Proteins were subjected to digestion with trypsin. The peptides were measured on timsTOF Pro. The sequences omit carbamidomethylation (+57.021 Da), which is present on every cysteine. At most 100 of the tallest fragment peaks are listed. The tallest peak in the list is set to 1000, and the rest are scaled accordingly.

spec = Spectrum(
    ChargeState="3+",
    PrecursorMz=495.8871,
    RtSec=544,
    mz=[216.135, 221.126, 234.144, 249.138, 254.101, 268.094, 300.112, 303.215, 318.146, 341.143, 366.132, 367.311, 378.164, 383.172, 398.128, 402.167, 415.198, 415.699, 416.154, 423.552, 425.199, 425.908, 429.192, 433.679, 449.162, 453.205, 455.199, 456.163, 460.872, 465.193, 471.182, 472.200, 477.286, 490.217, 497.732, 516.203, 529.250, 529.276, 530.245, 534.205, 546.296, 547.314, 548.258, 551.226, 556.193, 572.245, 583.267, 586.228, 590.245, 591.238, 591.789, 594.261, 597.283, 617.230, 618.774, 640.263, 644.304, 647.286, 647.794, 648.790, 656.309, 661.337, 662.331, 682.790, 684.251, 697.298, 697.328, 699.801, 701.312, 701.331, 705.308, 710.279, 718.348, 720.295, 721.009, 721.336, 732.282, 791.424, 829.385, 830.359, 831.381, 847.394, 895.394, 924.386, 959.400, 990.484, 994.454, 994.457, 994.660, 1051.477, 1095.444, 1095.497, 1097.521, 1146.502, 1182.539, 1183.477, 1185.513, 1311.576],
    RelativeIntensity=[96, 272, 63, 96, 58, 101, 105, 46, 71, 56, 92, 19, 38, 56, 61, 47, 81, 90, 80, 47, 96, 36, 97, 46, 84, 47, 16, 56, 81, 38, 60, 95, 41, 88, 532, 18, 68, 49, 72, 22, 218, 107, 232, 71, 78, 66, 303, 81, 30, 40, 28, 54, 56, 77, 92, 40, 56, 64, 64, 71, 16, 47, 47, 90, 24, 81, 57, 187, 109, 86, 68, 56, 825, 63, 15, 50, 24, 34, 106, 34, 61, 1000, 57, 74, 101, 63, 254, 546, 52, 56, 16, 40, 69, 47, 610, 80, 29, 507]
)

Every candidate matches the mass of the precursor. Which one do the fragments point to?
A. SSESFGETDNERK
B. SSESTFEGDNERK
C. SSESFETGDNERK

B
Match counts for b and y ions: 8 for A, 12 for B and 9 for C.

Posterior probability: 99%
Peak assignments:
303.215	y2
378.164	internal TFE
415.198	y7-H2O 2+
490.217	prec-NH3 3+
497.732	y8 2+
529.276	y4-NH3
546.296	y4
548.258	y9 2+
583.267	y10-NH3 2+
644.304	y5-NH3
647.286	y11-H2O 2+
647.794	y11-NH3 2+
661.337	y5
699.801	y12 2+
701.312	y6-NH3
718.348	y6
829.385	y7-H2O
830.359	y7-NH3
847.394	y7
994.457	y8
1095.497	y9
1182.539	y10
1311.576	y11